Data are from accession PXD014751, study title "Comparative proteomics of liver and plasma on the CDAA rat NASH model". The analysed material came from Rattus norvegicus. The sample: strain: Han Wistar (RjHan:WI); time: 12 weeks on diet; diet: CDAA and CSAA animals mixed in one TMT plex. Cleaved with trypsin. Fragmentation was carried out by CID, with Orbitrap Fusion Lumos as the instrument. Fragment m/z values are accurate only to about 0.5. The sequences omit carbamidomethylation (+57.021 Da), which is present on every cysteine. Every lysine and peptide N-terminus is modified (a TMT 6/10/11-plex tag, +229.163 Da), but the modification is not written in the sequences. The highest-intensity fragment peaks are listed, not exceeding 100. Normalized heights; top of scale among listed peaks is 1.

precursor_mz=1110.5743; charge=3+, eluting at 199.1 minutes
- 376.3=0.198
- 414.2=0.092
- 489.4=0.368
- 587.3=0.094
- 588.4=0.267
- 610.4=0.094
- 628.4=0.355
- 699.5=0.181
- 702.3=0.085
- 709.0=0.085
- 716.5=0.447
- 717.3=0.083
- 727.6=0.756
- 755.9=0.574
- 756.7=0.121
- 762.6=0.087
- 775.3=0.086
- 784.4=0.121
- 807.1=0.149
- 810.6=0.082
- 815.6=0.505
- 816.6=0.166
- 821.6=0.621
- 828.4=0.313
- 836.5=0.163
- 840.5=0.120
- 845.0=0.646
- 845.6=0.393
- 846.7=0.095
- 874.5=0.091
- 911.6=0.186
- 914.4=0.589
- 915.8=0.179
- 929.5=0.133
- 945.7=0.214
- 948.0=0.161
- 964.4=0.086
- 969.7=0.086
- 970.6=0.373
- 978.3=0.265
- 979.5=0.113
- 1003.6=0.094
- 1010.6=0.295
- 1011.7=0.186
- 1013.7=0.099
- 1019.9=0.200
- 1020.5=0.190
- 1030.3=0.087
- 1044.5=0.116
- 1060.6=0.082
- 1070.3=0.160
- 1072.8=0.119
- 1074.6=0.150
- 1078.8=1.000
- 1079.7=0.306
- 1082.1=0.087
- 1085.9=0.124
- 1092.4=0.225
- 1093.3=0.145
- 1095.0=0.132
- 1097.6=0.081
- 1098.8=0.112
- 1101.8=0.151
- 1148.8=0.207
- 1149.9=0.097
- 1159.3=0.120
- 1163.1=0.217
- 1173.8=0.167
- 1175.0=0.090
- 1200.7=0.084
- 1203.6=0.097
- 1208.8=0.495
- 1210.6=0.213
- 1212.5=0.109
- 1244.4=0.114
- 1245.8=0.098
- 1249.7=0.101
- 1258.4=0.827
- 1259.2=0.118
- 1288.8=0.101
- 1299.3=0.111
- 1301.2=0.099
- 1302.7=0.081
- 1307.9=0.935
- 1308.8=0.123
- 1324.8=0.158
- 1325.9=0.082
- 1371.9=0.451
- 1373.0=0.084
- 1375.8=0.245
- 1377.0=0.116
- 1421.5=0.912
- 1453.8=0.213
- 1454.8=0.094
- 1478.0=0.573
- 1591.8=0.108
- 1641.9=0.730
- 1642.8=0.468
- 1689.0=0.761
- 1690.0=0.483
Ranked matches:
#1 GHDSTLGLSLNEGMPSESDCVVVQVLK (near certain)
PTMs: only the fixed ones
Monoisotopic mass: 3328.7049 Da
Mass error: -1.1 ppm
Cleavages seen: 18 of 26
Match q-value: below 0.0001
Protein match: Fatty-acid amide hydrolase 1 (Faah, P97612)
Location: 149-175
Protein's organism: Rattus norvegicus
Observed mass: 3328.701 Da
Matched peaks:
376.3  y1
489.4  y2
588.4  y3
716.5  y4
815.6  y5
1013.7  y7
1173.8  y8
1288.8  y9
1375.8  y10
1591.8  y12
1689.0  y13
845.0  y13 2+
1003.6  y16 2+
1060.6  y17 2+
1245.8  y21 2+
840.5  b6
1010.6  b8
1097.6  b9
1210.6  b10
1324.8  b11
755.9  b13 2+
1641.9  b14
821.6  b14 2+
978.3  b17 2+
1078.8  b19 2+
1159.3  b20 2+
1208.8  b21 2+
1258.4  b22 2+
1307.9  b23 2+
1371.9  b24 2+
1421.5  b25 2+
1478.0  b26 2+
699.5  a5 or y4-NH3
727.6  b12 2+ or b5
1453.8  b12 or y25 2+
717.3  y4 iso1
816.6  y5 iso1
1011.7  b8 iso1
1325.9  b11 iso1
1642.8  b14 iso1
1690.0  y13 iso1